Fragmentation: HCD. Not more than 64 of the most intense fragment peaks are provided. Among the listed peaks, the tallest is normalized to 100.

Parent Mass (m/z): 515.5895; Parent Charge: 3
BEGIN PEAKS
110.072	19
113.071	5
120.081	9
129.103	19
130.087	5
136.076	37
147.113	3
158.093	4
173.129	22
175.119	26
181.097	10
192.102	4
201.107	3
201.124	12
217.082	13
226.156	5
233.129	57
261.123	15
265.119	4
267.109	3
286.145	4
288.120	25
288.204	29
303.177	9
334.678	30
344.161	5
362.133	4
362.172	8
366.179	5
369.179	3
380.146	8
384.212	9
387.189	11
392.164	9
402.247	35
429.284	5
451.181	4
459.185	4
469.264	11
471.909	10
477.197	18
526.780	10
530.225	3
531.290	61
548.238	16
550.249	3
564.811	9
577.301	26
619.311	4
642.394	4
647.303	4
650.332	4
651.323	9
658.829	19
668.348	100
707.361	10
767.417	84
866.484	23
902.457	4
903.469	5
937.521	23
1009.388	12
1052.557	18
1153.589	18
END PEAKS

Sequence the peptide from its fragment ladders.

Precursor: m/z 515.5895; charge: 3+; neutral mass: 1543.747 Da.

y ladder as read from the C-terminus, with water plus a proton (19.018) as the base:
y1 175.119: +156.101 = R
y2 303.177: +128.058 = Q
y3 402.247: +99.070 = V
y4 531.290: +129.043 = E
y5 668.348: +137.058 = H
y6 767.417: +99.069 = V
y7 866.484: +99.067 = V
y8 937.521: +71.037 = A
y9 1052.557: +115.036 = D
y10 1153.589: +101.032 = T
Subtract the last y ion from the whole peptide (MH+): 391.16 = an unread stretch

Reading, N- to C-terminus: {391.16}TDAVVHEVQR (unresolved stretches are given as masses).

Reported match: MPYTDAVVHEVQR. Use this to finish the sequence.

Gap 391.16 -> MPY (391.157)
The peptide's calculated mass is 1543.745 Da.

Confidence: 0.99
Peak assignments: 175.119 y1, 303.177 y2, 402.247 y3, 531.290 y4, 668.348 y5, 334.678 y5++, 767.417 y6, 384.212 y6++, 866.484 y7, 937.521 y8, 469.264 y8++, 1052.557 y9, 526.780 y9++, 1153.589 y10, 577.301 y10++, 658.829 y11++, 707.361 y12++, 471.909 y12+++, 392.164 b3, 158.093 y1-NH3, 650.332 y5-H2O, 651.323 y5-NH3, 201.107 a2, 217.082 int TD, 233.129 int PY-CO, 261.123 int PY, 265.119 int YT, 267.109 int HE, 288.120 int TDA, 344.161 int PYT-H2O, 362.133 int YTD-H2O, 362.172 int PYT, 366.179 int VHE, 380.146 int YTD, 387.189 int TDAV, 451.181 int YTDA, 477.197 int PYTD, 548.238 int PYTDA, 647.303 int PYTDAV, 110.072 immonium H, 136.076 immonium Y